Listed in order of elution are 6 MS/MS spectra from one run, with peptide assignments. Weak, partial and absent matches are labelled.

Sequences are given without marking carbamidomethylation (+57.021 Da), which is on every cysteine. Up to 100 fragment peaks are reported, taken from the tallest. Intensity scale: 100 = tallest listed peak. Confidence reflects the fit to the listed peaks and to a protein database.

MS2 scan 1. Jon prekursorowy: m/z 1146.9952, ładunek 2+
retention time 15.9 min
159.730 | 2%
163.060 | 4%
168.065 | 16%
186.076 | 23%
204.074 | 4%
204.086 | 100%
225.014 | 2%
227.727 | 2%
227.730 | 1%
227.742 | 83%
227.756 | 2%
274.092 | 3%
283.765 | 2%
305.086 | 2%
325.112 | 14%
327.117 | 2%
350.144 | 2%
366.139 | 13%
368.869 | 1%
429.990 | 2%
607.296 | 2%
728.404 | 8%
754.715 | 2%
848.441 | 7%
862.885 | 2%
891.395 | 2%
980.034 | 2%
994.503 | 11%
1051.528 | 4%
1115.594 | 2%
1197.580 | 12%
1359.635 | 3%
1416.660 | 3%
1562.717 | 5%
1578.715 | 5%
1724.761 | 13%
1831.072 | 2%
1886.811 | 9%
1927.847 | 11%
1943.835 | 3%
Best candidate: MFKAEIPFSNVM(+15.99)TCEDDDK - toss-up, 40%; alternatively something unlisted - toss-up, 60%
Measured neutral mass: 2291.976 Da
Ion assignments: 607.296 is b5+; 1051.528 is b9+; 1886.811 is y16+

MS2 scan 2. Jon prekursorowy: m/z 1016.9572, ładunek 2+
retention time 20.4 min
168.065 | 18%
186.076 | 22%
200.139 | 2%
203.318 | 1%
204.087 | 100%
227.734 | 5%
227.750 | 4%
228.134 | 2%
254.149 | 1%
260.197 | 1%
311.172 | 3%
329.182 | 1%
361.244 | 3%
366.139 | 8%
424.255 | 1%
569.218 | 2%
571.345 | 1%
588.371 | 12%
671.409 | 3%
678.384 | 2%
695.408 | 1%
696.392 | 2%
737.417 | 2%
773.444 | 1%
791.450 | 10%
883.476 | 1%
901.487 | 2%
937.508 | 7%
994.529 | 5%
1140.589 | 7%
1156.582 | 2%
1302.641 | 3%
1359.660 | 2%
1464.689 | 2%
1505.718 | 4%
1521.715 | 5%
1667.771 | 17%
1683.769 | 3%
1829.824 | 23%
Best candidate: unassigned
Measured neutral mass: 2031.900 Da

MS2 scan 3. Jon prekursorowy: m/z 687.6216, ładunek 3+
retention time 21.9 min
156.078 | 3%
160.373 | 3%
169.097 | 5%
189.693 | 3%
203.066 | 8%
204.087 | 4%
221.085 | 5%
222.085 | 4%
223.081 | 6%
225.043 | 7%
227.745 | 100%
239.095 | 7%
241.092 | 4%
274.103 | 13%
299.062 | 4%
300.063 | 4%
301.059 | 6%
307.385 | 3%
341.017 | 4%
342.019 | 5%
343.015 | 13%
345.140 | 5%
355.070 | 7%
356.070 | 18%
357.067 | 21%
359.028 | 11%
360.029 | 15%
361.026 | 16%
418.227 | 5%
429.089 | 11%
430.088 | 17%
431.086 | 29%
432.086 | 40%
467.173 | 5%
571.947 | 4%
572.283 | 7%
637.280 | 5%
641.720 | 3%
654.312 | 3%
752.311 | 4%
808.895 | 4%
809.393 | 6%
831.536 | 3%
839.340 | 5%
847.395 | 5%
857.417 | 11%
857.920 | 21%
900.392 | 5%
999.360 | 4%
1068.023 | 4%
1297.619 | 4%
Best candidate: KCTLTQDSQCSDGLCCK - very likely, 90%
Formula: C78H133N25O32S4
Calculated monoisotopic mass: 2059.8431 Da
Precursor mass error: -0.1 ppm
Explained intensity: 6%
Bonds covered: 6 of 16
Measured neutral mass: 2059.843 Da
Residues whose order the peaks leave open: K1-D7, S8-Q9, G13-L14, C15-K17
Ion assignments: 467.173 is y3+; 637.280 is y5+; 752.311 is y6+; 839.340 is y7+; 847.395 is b7+; 999.360 is y8+

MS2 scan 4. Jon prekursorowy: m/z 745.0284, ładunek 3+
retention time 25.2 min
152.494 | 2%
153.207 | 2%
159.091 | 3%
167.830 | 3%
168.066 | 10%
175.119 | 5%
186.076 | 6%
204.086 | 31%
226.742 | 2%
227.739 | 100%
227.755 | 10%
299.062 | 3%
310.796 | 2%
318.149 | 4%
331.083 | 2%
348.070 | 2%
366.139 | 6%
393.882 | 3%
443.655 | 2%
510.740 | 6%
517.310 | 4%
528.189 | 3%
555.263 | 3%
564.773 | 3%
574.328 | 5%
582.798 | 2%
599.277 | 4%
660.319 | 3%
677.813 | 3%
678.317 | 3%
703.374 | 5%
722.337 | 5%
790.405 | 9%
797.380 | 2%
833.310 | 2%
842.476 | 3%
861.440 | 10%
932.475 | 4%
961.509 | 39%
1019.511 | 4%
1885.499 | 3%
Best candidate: QGPGTSAPSATTASSAASEGTLQR - very likely, 90%
Formula: C89H149N29O38
Calculated monoisotopic mass: 2232.0618 Da
Precursor mass error: +0.7 ppm
Explained intensity: 16%
Bonds covered: 9 of 23
Measured neutral mass: 2232.063 Da
Residues whose order the peaks leave open: Q1-A7, P8-S14, T21-Q23
Ion assignments: 175.119 is y1+; 517.310 is y4+; 574.328 is y5+; 599.277 is b7+; 678.317 is b8-H2O+; 703.374 is y6+; 790.405 is y7+; 861.440 is y8+; 932.475 is y9+; 1019.511 is y10+

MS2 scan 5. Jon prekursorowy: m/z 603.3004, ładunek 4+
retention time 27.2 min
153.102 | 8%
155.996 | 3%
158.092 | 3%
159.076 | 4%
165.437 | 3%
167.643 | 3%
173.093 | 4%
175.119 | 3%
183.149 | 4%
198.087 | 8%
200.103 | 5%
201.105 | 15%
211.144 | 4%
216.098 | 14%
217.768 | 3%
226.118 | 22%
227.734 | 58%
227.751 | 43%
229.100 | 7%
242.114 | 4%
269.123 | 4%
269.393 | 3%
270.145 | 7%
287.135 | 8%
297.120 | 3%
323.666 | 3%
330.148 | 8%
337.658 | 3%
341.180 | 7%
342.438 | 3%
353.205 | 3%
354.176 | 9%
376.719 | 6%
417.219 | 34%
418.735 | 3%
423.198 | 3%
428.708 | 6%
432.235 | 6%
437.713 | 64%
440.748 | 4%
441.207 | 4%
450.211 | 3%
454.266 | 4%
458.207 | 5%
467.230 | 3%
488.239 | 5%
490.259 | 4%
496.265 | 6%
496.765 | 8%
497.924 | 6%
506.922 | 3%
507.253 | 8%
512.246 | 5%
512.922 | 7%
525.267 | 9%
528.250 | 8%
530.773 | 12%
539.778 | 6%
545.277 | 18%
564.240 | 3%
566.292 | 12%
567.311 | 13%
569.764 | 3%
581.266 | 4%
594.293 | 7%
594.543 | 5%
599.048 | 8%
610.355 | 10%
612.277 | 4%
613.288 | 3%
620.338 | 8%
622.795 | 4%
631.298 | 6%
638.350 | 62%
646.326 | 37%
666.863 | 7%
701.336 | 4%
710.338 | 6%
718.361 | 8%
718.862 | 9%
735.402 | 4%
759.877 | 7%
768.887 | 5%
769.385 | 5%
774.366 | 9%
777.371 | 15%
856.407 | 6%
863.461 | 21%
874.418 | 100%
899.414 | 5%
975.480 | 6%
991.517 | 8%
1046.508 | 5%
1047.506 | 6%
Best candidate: LPSPTAAPQQSASQATPMTQGQGR - near certain, 98%
Formula: C99H164N32O36S
Calculated monoisotopic mass: 2409.1707 Da
Precursor mass error: +0.8 ppm
Explained intensity: 68%
Bonds covered: 15 of 23
Measured neutral mass: 2409.172 Da
Residues whose order the peaks leave open: L1-P2, S3-A6, S11-A12, S13-Q14, G21-G23
Ion assignments: 158.092 is y1-NH3+; 159.076 is int. SA; 173.093 is int. TA; 175.119 is y1+; 183.149 is a2+; 198.087 is int. QS-H2O; 200.103 is int. QA; 201.105 is int. PM-CO; 211.144 is b2+; 216.098 is int. QS; 226.118 is int. PQ; 229.100 is int. PM; 269.123 is int. QSA-H2O; 270.145 is int. PTA; 287.135 is int. QSA; 323.666 is y6++; 330.148 is int. TPM; 341.180 is int. PTAA; 354.176 is int. PQQ; 417.219 is y4+; 428.708 is y8-H2O++; 437.713 is y8++; 441.207 is int. PQQS; 458.207 is int. PMTQ; 488.239 is y9++; 512.246 is int. PQQSA; 525.267 is int. PSPTAA; 528.250 is y5-NH3+; 545.277 is y5+; 566.292 is int. PTAAPQ; 567.311 is b6+; 599.048 is prec-NH3++++; 610.355 is a7+; 620.338 is b7-H2O+; 622.795 is y12-NH3++; 631.298 is y12++; 638.350 is b7+; 646.326 is y6+; 701.336 is y14-H2O++; 710.338 is y14++; 735.402 is b8+; 774.366 is y15++; 777.371 is y7+; 856.407 is y8-H2O+; 863.461 is b9+; 874.418 is y8+; 975.480 is y9+; 991.517 is b10+; 1046.508 is y10+; 1047.506 is y10+ isotope

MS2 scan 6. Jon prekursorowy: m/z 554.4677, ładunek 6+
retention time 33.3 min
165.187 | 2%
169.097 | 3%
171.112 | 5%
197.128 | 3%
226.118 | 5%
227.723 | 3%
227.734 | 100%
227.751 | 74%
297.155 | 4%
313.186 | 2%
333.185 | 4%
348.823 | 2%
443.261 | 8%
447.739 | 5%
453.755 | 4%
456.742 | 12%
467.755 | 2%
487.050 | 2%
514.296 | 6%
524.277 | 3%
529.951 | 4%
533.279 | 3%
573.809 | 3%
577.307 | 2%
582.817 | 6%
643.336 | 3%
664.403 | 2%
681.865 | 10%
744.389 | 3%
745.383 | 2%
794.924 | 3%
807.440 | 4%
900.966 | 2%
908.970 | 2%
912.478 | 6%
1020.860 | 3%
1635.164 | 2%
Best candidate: VPATSKPSPTPTPTPAGAASPLAAVAAPATEAPQAK - very likely, 90%
Formula: C147H241N39O48
Calculated monoisotopic mass: 3320.7616 Da
Precursor mass error: +0.3 ppm
Explained intensity: 26%
Bonds covered: 10 of 35
Measured neutral mass: 3320.763 Da
Residues whose order the peaks leave open: V1-P2, A3-T12, P13-T14, P15-S20, P21-A24, V25-A27, P28-A29, P33-K36
Ion assignments: 197.128 is b2+; 226.118 is int. PAG; 297.155 is int. APQ; 313.186 is int. SKP; 443.261 is y4+; 447.739 is y9-H2O++; 456.742 is y9++; 514.296 is y5+; 573.809 is b12-H2O++; 577.307 is y12++; 582.817 is b12++; 643.336 is y6+; 681.865 is b14++; 744.389 is y7+; 908.970 is b20++; 912.478 is y9+

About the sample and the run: Proteins digested either in solution (ISD) or by protein aggregation capture (PAC); optional plasma pretreatments coded SMSC and RPR; LC-MS/MS proteomics. For digestion, trypsin was used. Fragmentation used: HCD.